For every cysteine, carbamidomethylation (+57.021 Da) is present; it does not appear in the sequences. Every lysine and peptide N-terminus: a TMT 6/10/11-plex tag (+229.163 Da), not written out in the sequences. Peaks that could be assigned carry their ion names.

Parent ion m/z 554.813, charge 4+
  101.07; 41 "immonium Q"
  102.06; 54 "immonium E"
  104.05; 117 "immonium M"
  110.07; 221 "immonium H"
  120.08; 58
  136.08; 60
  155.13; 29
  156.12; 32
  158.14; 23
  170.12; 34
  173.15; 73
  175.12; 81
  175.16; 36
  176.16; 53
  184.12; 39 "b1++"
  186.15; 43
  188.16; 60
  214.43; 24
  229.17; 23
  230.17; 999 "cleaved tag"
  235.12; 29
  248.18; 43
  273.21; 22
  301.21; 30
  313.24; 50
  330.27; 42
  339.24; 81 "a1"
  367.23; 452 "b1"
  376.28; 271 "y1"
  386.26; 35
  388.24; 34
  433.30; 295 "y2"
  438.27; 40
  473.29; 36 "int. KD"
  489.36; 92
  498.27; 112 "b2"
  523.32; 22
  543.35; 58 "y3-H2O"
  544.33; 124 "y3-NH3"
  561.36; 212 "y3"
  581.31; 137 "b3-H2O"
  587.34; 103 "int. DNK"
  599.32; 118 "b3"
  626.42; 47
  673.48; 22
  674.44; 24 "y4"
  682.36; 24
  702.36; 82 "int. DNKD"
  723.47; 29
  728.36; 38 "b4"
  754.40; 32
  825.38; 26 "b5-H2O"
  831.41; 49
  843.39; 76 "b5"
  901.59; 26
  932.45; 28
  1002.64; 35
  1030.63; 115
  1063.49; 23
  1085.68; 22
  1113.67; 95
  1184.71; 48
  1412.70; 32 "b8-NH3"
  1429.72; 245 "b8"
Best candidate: HMTEDNKDLIQGK, probability 99%
PTMs: only the fixed ones
Molecular formula: C87[13C]12H165N22[15N]3O29S
Calculated mass: 2215.2239 Da
Explained intensity: 71%
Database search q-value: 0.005
Protein match: Protein disulfide-isomerase A3 (PDIA3, P30101)
Residues: 246-258
Taxon: Homo sapiens
Cleavage: one end was not made by the enzyme
Order not fixed by the main ion series: N6-D8

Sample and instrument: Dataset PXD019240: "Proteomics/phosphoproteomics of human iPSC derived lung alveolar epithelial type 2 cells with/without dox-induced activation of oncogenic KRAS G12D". Material from Homo sapiens was analysed. The sample: strain: iPSC line with NKX2-1 GFP and SFTPC tdTomato reporters; material: iPSC-derived alveolar epithelial type 2 cells; genotype: doxycycline-inducible KRAS G12D in AAVS1; extract: whole proteome; tmt mix: doxycycline vs vehicle. Peptides were produced with trypsin as the protease. Acquisition was done on Q Exactive HF-X. Processing: isotope clusters collapsed and converted to charge 1; other peaks left as measured.